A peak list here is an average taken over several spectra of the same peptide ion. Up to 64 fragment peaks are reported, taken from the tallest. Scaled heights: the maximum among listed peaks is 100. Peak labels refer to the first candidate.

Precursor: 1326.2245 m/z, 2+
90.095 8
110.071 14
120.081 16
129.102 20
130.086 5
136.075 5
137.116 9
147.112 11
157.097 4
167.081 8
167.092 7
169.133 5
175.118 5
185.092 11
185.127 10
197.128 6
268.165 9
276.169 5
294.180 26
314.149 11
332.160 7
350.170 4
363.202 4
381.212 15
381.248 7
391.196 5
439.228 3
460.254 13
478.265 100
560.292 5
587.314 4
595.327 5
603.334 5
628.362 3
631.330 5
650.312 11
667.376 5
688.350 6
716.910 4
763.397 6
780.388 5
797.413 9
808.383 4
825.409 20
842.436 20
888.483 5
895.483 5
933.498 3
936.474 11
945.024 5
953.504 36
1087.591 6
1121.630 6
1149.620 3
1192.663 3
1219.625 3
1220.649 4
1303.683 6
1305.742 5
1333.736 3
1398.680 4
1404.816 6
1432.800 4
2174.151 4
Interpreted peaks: 147.112: y1+ +K; 294.180: y2+ +F; 381.212: y3+ +S; 478.265: y4+ +P; 650.312: y6+ +GD; 763.397: y7+ +I; 933.498: y9+ +GL; 1219.625: y13+; 560.292: b4+; 631.330: b5+ +A; 688.350: b6+ +G; 825.409: b7+ +H; 953.504: b8+ +K; 1149.620: b10+ +PV; 1333.736: b12+ +AL; 1432.800: b13+ +V; 716.910: b13++; 888.483: b18++; 945.024: b19++ +L; 1087.591: b22++ +IGD; 129.102: y1-H2O+; 130.086: y1-NH3+; 276.169: y2-H2O+; 363.202: y3-H2O+; 460.254: y4-H2O+; 808.383: b7-NH3+; 936.474: b8-NH3+; 603.334: a5+; 797.413: a7+; 1121.630: a10+; 1305.742: a12+; 1404.816: a13+; 157.097: VG internal; 167.081: PS-H2O internal; 169.133: PV-CO internal; 185.092: PS internal; 185.127: AL internal; 197.128: PV internal; 268.165: PVA internal; 314.149: PSF-H2O internal; 332.160: PSF internal; 381.248: PVAL internal; 110.071: imm(H); 120.081: imm(F); 1220.649: y13+ iso1
Suggested sequence: RFQQAGHKPVALVGGATGLIGDPSFK
Match confidence: 99%
Elemental formula: C120H191N35O33
Theoretical neutral mass: 2650.4344 Da
Intensity explained: 81%
Bond coverage: 16 of 25
Protein: Tyrosine--tRNA ligase (tyrS, P0AGJ9)
Protein's organism: Escherichia coli

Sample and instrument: Taxonomy: Escherichia coli. The peptide ions were fragmented by HCD.